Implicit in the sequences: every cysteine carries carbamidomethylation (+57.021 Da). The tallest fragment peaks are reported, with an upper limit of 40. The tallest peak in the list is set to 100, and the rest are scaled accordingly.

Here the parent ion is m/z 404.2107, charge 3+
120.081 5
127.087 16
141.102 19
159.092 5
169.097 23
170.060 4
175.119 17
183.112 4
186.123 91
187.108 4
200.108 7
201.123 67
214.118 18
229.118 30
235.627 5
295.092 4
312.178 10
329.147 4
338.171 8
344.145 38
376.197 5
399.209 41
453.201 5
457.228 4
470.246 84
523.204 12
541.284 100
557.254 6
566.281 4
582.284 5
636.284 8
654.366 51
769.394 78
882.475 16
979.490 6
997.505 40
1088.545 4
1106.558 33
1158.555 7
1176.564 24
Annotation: 175.119 is y1, 312.178 is y2, 399.209 is y3, 200.108 is y3++, 470.246 is y4, 235.627 is y4++, 541.284 is y5, 654.366 is y6, 769.394 is y7, 882.475 is y8, 997.505 is y9, 214.118 is b2, 329.147 is b3, 557.254 is b5, 376.197 is y7-H2O++, 979.490 is y9-H2O, 186.123 is a2, 201.123 is internal DL-CO, 229.118 is internal DL, 344.145 is internal DLD, 457.228 is internal DLDL
Proposed sequence: NVDLDLAASHR, almost certain, 99%
PTMs: none
Theoretical neutral mass: 1209.6102 Da
Precursor mass error: +0.1 ppm
Organism: Homo sapiens

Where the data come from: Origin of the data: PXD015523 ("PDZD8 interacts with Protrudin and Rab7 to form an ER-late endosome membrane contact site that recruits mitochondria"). Sample origin: Homo sapiens. The sample: strain: HCT116; material: cells; treatment: DSP crosslinking; extract: immunoprecipitation, on-bead tryptic digest. Peptides were generated by digestion with trypsin. Instrument for these spectra: Q Exactive Plus. These are deconvoluted peaks, so an ion of higher charge, the precursor included, can appear at its 1+ m/z.